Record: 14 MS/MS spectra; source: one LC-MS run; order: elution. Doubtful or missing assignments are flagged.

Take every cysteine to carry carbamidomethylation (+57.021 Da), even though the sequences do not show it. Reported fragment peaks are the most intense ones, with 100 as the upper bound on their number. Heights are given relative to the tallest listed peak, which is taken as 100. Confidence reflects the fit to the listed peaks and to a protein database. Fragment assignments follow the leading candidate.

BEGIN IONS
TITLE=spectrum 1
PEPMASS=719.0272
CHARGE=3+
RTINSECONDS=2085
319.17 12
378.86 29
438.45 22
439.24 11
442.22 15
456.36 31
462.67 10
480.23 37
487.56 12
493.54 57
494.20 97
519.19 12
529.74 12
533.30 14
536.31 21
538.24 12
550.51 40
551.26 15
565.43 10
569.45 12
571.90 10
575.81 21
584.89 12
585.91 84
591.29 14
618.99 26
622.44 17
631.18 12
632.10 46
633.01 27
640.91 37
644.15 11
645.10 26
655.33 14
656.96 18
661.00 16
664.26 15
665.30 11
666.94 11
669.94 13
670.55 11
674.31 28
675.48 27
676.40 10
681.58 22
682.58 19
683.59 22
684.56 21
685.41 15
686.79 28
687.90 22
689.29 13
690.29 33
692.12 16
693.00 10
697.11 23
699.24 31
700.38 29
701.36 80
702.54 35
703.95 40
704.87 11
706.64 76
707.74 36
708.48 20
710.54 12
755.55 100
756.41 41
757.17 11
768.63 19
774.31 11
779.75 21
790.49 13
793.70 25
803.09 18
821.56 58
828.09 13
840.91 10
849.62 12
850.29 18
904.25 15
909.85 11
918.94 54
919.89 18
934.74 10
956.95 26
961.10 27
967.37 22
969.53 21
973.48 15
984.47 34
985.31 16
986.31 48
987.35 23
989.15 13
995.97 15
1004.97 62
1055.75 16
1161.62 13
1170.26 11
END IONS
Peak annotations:
319.17 y3 +TAK
456.36 y4 +H
569.45 y5 +I
706.64 y6 +H
821.56 y7 +D
984.47 y8 +Y
584.89 y10^2+ +IA
973.48 y16^2+
494.20 b4
378.86 b6^2+ +FD
986.31 b8 +TE
550.51 b9^2+ +I
585.91 b10^2+ +A
793.70 b13^2+ +YDH
707.74 y6 13C
985.31 y8 13C
987.35 b8 13C
Leading candidate: HAERFDTEIAYDHIHTAK picked at isotope +1 [confident]
Explained intensity: 26% | Bonds covered: 11 of 17 | Observed mass: 2154.060 Da (M+1 peak)

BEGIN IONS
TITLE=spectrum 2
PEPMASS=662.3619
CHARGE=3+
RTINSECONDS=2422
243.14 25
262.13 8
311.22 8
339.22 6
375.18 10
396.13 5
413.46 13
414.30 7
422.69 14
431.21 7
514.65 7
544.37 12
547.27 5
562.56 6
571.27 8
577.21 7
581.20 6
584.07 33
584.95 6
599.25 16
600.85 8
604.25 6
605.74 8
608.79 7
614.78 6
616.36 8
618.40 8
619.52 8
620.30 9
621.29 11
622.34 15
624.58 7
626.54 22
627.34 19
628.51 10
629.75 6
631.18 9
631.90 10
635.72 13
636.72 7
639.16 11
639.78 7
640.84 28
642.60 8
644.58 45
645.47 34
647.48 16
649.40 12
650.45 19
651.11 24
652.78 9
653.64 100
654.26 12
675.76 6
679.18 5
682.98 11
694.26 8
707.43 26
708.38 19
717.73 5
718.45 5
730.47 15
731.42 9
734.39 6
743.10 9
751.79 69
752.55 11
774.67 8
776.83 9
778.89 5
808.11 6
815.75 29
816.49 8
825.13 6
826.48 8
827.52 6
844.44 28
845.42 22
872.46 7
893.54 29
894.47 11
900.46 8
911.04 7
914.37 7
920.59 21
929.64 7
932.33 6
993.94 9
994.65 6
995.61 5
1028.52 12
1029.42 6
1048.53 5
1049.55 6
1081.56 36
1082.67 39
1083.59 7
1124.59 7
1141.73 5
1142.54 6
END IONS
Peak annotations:
844.44 y8
422.69 y8^2+
751.79 y14^2+
815.75 y15^2+ +Q
826.48 b8
644.58 y12^2+ or y6
1028.52 b10 or y10
Leading candidate: NGLAQTLQMALEALD[Methyl]GVAR [doubtful] or NGLAQTLQMALEALDGVAR[Methyl] [doubtful]
Too few site-determining ions to place the modification firmly.
Observed mass: 1984.064 Da

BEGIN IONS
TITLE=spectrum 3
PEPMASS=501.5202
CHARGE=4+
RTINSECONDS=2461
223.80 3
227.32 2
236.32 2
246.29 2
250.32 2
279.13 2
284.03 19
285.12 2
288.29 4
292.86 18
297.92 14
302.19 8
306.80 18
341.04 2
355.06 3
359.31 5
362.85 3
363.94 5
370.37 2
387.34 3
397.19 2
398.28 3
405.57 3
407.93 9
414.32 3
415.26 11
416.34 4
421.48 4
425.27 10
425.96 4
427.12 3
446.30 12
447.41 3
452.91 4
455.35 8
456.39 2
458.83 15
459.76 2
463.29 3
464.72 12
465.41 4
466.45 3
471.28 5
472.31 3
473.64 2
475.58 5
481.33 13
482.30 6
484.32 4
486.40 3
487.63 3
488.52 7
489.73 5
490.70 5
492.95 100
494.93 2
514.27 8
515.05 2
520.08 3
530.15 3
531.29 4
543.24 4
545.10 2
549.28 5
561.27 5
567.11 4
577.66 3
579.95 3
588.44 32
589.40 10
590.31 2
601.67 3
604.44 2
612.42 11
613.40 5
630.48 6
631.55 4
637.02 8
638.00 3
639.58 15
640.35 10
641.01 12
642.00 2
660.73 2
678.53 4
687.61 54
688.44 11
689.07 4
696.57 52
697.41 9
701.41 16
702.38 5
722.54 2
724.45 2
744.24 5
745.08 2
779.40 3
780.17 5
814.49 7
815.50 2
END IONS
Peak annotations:
288.29 y2 +VR[Methyl]
359.31 y3 +A
446.30 y4 +S
561.27 y5 +D
724.45 y6 +Y
588.44 y10^2+
639.58 y11^2+ +T
696.57 y12^2+ +N
464.72 y12^3+
398.28 b4
612.42 b6 +TI
306.80 b6^2+
687.61 y12-H2O^2+
481.33 b5-H2O
447.41 y4 13C
613.40 b6 13C
Leading candidate: ARGITINTSHVEYDSAVR[Methyl] [fairly confident]
Mass error: +14.2 ppm | Explained intensity: 32% | Bonds covered: 9 of 17 | Observed mass: 2002.052 Da

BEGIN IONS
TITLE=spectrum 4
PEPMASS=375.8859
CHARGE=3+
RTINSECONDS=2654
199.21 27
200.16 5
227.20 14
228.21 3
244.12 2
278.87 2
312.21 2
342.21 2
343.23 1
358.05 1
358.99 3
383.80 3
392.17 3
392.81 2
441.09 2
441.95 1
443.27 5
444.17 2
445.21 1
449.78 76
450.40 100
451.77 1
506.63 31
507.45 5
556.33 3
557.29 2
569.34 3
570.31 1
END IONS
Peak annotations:
443.27 y3 +MHR
556.33 y4 +L
392.17 y6^2+ +QV
449.78 y7^2+ +D
506.63 y8^2+ +I
227.20 b2 +LI
342.21 b3 +D
569.34 b5 +QV
199.21 a2
570.31 b5 13C
Leading candidate: LIDQVLMHR picked at isotope +1 [confident]
Explained intensity: 54% | Bonds covered: 5 of 8 | Observed mass: 1124.636 Da (M+1 peak)

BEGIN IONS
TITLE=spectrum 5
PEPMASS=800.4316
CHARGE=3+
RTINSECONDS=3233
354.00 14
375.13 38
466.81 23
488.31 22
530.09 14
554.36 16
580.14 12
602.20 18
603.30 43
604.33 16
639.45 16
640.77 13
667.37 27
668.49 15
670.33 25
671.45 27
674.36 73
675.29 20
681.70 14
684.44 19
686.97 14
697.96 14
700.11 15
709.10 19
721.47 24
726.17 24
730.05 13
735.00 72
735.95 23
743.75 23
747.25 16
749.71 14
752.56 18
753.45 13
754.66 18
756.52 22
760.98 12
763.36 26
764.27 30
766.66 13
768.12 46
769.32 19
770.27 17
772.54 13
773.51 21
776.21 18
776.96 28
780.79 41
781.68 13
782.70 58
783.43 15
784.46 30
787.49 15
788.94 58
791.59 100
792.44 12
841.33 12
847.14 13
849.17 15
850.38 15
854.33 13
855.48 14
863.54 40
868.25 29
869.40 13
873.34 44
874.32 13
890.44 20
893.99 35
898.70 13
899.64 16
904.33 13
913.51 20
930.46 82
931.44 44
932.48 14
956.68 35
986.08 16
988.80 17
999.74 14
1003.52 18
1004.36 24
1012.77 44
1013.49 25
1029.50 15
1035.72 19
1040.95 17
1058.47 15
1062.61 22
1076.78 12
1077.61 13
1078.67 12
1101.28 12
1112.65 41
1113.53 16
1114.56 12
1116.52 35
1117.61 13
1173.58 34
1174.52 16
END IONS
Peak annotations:
375.13 y3 +EAR
488.31 y4 +I
603.30 y5 +D
674.36 y6 +A
873.34 y8 +AQ
930.46 y9 +G
1058.47 y11 +GA
1173.58 y12 +D
1101.28 y21^2+
684.44 b6
671.45 b12^2+
863.54 b17^2+
956.68 b19^2+ +AD
1012.77 b20^2+ +I
1077.61 b21^2+ +E
667.37 b6-NH3
604.33 y5 13C
668.49 b6-NH3 13C
675.29 y6 13C
874.32 y8 13C
931.44 y9 13C
1174.52 y12 13C
Leading candidate: VVLN[Deamidated]KENTTIIDGAGAQADIEAR [tentative] or VVLNKEN[Deamidated]TTIIDGAGAQADIEAR [doubtful]
Too few site-determining ions to place the modification firmly.
Observed mass: 2398.273 Da

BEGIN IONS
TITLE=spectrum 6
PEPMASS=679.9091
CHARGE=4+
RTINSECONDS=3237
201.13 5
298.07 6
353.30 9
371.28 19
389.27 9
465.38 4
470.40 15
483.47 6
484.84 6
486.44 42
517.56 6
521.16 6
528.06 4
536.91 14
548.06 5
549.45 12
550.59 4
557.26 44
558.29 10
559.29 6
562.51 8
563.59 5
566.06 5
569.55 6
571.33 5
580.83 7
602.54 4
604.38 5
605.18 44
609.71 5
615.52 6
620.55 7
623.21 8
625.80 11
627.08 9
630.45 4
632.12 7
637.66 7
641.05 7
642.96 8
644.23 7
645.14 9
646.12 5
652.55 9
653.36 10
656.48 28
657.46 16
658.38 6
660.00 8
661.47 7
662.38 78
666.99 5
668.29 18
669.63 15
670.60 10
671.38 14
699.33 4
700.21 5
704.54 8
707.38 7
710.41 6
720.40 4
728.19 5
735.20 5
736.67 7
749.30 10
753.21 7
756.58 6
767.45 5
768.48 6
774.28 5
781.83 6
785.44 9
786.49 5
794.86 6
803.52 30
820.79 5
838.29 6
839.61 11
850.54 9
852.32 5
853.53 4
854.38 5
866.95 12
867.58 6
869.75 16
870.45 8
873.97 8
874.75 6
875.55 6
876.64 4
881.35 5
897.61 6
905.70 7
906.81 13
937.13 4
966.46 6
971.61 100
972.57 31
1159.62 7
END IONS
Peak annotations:
486.44 y13^3+
371.28 b3 +LTR
470.40 b4 +V
656.48 b6 +EG
870.45 b8 +DV
549.45 b11^2+ +VGA
353.30 b3-H2O
657.46 b6 13C
Leading candidate: LTRVEGDVVGAYLHGHRIGVLVNLK picked at isotope +1 [tentative]
Observed mass: 2715.607 Da (M+1 peak)

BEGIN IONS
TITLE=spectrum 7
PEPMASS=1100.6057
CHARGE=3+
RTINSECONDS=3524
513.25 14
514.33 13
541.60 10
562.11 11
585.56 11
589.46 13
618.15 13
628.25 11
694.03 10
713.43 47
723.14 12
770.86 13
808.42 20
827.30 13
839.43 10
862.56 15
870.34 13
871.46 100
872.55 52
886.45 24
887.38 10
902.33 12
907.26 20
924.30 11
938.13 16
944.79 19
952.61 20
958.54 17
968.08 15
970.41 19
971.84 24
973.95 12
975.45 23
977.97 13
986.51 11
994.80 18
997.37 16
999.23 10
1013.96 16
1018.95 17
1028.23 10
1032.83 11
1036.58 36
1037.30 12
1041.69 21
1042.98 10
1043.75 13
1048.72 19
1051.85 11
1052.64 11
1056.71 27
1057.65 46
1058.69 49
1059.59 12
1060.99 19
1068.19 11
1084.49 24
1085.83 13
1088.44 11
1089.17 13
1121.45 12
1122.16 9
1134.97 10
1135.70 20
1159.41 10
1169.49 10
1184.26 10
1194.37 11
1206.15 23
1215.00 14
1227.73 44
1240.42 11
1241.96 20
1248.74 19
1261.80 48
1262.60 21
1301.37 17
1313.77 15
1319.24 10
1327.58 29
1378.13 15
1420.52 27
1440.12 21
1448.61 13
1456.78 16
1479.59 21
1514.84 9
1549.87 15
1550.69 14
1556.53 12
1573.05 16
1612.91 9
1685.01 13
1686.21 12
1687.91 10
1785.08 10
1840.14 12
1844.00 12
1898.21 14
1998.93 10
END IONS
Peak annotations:
871.46 y9
970.41 y10 +V
1057.65 y11 +S
1227.73 y13 +GI
1456.78 y16 +TGA
1685.01 y18 +NN
1898.21 y20 +NV
1261.80 y26^2+
1420.52 y29^2+ +STE
1549.87 y32^2+ +AMG
1036.58 b21^2+
1215.00 b25^2+
952.61 y10-H2O
872.55 y9 13C
Leading candidate: SIAMGSTEGLKRGLNVNNTGAGISVPVGTATLGR picked at isotope +1 [fairly confident]
Explained intensity: 26% | Bonds covered: 10 of 33 | Observed mass: 3298.795 Da (M+1 peak)

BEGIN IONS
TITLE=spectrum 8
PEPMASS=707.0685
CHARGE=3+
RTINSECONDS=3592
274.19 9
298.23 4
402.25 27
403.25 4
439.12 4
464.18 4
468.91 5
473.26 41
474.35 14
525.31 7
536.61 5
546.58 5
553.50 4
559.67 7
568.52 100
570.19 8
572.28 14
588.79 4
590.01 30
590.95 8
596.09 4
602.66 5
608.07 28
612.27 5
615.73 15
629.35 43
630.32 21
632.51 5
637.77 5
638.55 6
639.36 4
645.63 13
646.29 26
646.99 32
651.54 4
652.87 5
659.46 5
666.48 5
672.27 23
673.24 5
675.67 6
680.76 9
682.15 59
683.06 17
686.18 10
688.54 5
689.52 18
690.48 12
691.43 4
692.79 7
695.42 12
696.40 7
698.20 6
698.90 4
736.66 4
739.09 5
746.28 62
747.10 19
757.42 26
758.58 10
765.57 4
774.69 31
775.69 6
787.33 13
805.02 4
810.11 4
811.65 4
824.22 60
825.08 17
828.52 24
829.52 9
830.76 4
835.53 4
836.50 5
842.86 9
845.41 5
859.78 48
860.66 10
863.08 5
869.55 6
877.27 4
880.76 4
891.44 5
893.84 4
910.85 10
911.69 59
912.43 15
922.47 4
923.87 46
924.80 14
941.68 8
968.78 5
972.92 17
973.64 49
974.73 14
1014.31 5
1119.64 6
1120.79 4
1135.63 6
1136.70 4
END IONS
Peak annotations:
274.19 y2 +VR
402.25 y3 +Q
473.26 y4 +A
572.28 y5 +V
629.35 y6 +G
757.42 y7 +Q
828.52 y8 +A
941.68 y9 +L
525.31 b9^2+
590.01 b10^2+ +E
646.29 b11^2+ +L
682.15 b12^2+ +A
746.28 b13^2+ +Q
774.69 b14^2+ +G
824.22 b15^2+ +V
859.78 b16^2+ +A
923.87 b17^2+ +Q
972.92 b18^2+ +V
403.25 y3 13C
474.35 y4 13C
630.32 y6 13C
758.58 y7 13C
829.52 y8 13C
Leading candidate: LRHDTLQ[Deamidated]ALELAQGVAQVR [fairly confident]
Mass error: +13.7 ppm | Explained intensity: 45% | Bonds covered: 10 of 18 | Observed mass: 2118.184 Da

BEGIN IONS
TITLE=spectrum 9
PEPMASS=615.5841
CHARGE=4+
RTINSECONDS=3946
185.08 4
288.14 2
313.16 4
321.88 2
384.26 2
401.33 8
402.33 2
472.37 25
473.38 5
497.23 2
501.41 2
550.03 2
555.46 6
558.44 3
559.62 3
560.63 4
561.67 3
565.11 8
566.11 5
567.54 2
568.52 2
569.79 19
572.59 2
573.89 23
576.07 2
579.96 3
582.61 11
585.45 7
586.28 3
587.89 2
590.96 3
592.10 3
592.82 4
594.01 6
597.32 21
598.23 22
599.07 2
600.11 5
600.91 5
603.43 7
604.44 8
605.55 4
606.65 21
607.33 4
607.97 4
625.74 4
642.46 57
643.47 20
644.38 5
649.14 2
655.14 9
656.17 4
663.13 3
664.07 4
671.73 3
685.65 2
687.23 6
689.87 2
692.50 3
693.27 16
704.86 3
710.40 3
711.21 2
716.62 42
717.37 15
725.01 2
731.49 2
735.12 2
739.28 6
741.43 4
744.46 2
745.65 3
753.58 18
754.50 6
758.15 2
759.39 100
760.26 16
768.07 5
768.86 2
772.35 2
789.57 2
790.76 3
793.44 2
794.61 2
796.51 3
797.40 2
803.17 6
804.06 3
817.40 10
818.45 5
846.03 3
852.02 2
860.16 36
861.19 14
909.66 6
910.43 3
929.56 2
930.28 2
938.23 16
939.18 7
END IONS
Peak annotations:
288.14 y2 +LR
401.33 y3 +L
472.37 y4 +A
585.45 y5 +I
642.46 y6 +G
741.43 y7 +V
655.14 y18^3+
716.62 y20^3+ +AI
759.39 y21^3+ +Q
185.08 b2 +AL
313.16 b3 +Q
860.16 b16^2+
938.23 b18^2+ +VG
402.33 y3 13C
473.38 y4 13C
586.28 y5 13C
643.47 y6 13C
Leading candidate: ALQAIEGLKGDNEDQNVGIALLR with a sodium ion in place of a proton (+21.982 Da) (unlocalised) [fairly confident]
Observed mass: 2458.307 Da

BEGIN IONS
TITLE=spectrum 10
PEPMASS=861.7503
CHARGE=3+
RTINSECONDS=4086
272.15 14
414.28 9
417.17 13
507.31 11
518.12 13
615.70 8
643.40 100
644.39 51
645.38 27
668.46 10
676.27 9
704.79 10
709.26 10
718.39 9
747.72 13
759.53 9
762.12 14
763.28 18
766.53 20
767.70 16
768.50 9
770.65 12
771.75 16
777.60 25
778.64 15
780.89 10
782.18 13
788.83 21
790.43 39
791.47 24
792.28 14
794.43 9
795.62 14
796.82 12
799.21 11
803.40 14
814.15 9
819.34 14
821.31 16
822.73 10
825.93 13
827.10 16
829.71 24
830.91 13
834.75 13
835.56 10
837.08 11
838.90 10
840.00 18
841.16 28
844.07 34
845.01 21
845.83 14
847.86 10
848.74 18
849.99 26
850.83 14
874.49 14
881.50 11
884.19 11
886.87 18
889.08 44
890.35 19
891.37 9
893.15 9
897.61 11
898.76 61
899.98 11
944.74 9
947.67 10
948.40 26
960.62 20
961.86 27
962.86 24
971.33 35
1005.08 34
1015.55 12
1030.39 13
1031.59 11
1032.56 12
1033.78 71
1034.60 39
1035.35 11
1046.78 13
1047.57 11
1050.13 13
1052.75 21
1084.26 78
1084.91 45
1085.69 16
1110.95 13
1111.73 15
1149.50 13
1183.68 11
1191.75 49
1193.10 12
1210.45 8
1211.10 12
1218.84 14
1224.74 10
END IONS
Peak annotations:
643.40 y6
790.43 y7 +M[Oxidation]
766.53 y14^2+
898.76 y16^2+ +E[Cation:Na]L
1005.08 y18^2+ +NV
1033.78 y19^2+ +G
1084.26 y20^2+ +T
417.17 b4
668.46 b13^2+
897.61 b17^2+
971.33 b18^2+ +M[Oxidation]
1149.50 y10 or b11
644.39 y6 13C
791.47 y7 13C
Leading candidate: TTDVTGNVELPEGVEMVM[Oxidation]PGDNIK + a sodium ion in place of a proton (+21.982 Da) (site open) [tentative]
Observed mass: 2582.229 Da

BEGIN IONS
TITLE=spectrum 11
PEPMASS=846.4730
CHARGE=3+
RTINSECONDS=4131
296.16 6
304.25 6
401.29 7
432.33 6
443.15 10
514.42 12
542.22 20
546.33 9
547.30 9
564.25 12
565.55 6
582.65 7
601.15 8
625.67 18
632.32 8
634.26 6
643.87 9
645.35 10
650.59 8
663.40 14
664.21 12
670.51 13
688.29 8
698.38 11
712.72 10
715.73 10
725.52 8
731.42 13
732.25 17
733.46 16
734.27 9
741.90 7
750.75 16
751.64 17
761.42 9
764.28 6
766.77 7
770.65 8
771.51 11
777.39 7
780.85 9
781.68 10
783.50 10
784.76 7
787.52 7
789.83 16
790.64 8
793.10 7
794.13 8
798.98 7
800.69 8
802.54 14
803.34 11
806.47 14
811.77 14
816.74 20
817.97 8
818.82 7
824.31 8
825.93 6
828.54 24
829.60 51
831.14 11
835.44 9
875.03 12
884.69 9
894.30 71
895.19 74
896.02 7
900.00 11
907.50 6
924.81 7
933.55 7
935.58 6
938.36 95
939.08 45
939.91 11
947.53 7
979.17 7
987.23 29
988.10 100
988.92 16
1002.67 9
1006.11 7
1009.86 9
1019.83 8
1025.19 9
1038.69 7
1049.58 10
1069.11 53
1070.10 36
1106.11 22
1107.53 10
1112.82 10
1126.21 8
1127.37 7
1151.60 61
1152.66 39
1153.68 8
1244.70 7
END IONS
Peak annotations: nothing assigned
Leading candidate: no reliable match
Observed mass: 2536.397 Da

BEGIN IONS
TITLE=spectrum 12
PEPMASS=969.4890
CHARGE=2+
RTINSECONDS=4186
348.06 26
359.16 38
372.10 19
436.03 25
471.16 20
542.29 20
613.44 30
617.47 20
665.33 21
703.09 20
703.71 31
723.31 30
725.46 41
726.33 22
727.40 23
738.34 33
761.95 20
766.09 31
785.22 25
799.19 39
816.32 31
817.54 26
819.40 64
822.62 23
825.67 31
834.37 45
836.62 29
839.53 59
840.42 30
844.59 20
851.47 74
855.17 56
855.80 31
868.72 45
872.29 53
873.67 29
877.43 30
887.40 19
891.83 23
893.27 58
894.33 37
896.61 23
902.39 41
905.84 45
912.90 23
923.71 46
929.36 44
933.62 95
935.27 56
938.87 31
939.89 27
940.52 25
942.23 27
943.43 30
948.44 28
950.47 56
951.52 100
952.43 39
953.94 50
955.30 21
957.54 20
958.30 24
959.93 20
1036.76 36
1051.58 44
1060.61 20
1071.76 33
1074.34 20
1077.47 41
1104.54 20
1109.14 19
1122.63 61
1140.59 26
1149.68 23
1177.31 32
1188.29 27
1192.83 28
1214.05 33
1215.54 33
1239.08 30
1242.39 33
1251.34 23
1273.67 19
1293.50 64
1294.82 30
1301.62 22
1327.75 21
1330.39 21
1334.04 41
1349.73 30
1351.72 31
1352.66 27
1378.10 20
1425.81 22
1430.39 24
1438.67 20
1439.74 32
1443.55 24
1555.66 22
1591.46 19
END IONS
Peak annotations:
348.06 y3 +NSK
723.31 y6 +DLF
851.47 y7 +Q
950.47 y8 +V
1122.63 y10 +TA
1351.72 y12 +NN[Deamidated]
1438.67 y13 +S
877.43 y16^2+ +VDT
816.32 b8
1215.54 b12
1443.55 b14 +DL
1104.54 y10-H2O
1425.81 b14-H2O
1352.66 y12 13C
Leading candidate: AIVDTSNN[Deamidated]TAVQDLFNSK [fairly confident] or AIVDTSN[Deamidated]NTAVQDLFNSK [doubtful]
Too few site-determining ions to place the modification firmly.
Mass error: +13.2 ppm | Explained intensity: 15% | Bonds covered: 9 of 17 | Observed mass: 1936.963 Da

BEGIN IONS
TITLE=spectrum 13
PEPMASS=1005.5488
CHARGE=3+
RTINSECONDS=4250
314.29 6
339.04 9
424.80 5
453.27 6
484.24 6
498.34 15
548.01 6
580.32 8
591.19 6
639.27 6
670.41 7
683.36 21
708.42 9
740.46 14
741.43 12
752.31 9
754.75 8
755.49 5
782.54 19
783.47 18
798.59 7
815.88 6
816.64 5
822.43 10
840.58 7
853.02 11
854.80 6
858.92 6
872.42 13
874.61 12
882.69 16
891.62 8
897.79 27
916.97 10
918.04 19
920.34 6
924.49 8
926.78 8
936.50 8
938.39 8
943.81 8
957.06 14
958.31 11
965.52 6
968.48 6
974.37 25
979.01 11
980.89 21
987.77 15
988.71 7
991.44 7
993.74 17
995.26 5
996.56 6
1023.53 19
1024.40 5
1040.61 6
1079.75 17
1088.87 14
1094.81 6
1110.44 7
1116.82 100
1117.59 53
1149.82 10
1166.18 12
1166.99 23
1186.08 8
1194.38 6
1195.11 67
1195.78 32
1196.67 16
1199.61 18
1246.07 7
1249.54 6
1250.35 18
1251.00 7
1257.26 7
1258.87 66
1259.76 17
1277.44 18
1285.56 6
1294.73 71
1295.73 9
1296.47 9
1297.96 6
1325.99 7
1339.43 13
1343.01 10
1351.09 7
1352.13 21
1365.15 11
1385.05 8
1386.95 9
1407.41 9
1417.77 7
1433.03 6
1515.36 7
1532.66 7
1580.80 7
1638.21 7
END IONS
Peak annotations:
740.46 y7
936.50 y9 +PV
916.97 y18^2+
1023.53 y21^2+ +AAA
1116.82 y23^2+ +GE
1166.18 y24^2+ +V
1195.11 y25^2+ +G
1258.87 y26^2+ +Q
1351.09 y28^2+ +LA
314.29 b3 +ALE
498.34 b5 +LA
683.36 b7 +QG
782.54 b8 +V
968.48 b10 +GE
1110.44 b12 +AA
1257.26 b27^2+
822.43 b9-NH3 or y8-NH3
Leading candidate: ALELAQGVGEAAAEALSAPQEAPVPAAEKPK picked at isotope +1 [fairly confident]
Explained intensity: 29% | Bonds covered: 11 of 30 | Observed mass: 3013.625 Da (M+1 peak)

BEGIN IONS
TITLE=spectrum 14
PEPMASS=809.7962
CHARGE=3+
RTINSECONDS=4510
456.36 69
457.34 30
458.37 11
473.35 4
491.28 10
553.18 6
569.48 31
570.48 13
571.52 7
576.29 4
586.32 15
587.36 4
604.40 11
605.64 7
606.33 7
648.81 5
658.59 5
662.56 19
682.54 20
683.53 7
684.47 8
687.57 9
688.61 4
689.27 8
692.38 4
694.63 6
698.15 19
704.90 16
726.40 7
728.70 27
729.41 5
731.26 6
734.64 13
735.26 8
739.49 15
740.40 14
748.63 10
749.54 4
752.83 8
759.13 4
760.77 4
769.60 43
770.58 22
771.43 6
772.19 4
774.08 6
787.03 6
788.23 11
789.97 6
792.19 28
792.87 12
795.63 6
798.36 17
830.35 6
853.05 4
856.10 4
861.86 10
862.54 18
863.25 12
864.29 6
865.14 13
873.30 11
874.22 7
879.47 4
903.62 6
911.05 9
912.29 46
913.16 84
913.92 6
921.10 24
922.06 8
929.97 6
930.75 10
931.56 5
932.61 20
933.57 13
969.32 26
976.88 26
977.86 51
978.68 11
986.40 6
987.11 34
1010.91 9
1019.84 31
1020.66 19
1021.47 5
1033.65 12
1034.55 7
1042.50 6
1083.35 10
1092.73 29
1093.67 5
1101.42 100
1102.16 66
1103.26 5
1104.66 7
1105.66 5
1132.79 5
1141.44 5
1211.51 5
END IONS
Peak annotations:
456.36 y4
569.48 y5 +L
682.54 y6 +L
769.60 y7 +S
932.61 y8 +Y
1033.65 y9 +T
1104.66 y10 +A
912.29 y17^2+
969.32 y18^2+ +L
1019.84 y19^2+ +T
1101.42 y20^2+ +Y
491.28 b4
604.40 b5 +L
1042.50 b9
662.56 b12^2+ +PAL
698.15 b13^2+ +A
748.63 b14^2+ +T
473.35 b4-H2O
739.49 b14-H2O^2+
921.10 b17-H2O^2+
977.86 b18-H2O^2+
570.48 y5 13C
683.53 y6 13C
770.58 y7 13C
933.57 y8 13C
1034.55 y9 13C
1105.66 y10 13C
Leading candidate: IIYTLTDEAPALATYSLLPIVK with a sodium ion in place of a proton (+21.982 Da) (unlocalised) [fairly confident]
Observed mass: 2426.367 Da

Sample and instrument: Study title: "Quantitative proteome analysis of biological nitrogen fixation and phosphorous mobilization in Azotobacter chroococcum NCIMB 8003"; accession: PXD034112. Sample details: organism: Azotobacter chroococcum; strain: NCIMB 8003; material: cells. The peptides come from proteins digested with trypsin. The instrument in this experiment was Orbitrap Fusion; ions were fragmented by CID. Low-resolution MS/MS; allow 0.5 m/z on fragment masses.